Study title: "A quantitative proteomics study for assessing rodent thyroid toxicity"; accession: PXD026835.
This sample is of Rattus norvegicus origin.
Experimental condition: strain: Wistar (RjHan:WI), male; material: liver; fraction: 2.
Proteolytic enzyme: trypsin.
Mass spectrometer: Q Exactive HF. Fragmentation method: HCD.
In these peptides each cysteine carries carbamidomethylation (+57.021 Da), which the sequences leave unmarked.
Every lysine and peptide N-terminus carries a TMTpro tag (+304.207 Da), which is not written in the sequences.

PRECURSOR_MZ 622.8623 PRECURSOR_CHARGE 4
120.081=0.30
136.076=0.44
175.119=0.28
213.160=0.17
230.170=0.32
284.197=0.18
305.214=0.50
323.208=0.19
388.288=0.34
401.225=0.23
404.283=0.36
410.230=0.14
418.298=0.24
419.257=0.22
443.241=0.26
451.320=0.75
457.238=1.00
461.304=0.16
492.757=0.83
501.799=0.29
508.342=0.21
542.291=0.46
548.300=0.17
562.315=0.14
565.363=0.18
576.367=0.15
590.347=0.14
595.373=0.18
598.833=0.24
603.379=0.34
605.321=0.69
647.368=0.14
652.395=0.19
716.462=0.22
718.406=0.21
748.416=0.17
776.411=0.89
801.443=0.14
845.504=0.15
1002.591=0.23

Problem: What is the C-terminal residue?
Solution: Lysine, K.

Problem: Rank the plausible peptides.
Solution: VGEGEHAVLLLPGM(ox)LGSGK [high]

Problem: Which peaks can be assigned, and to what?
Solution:
451.32,y1
508.34,y2
595.37,y3
652.40,y4
404.28,b1
461.30,b2
590.35,b3
647.37,b4
776.41,b5
457.24,b6++
492.76,b7++
542.29,b8++
598.83,b9++
1002.59,y8-CH4SO
748.42,a5
213.16,int(VL)
284.20,int(AVL)
305.21,intact tag

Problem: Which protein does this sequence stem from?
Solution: Biphenyl hydrolase like (Bphl, F7FBS0), residues 56 to 74.

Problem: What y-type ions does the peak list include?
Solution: y1, y2, y3 and y4.

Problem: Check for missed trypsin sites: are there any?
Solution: No site was missed.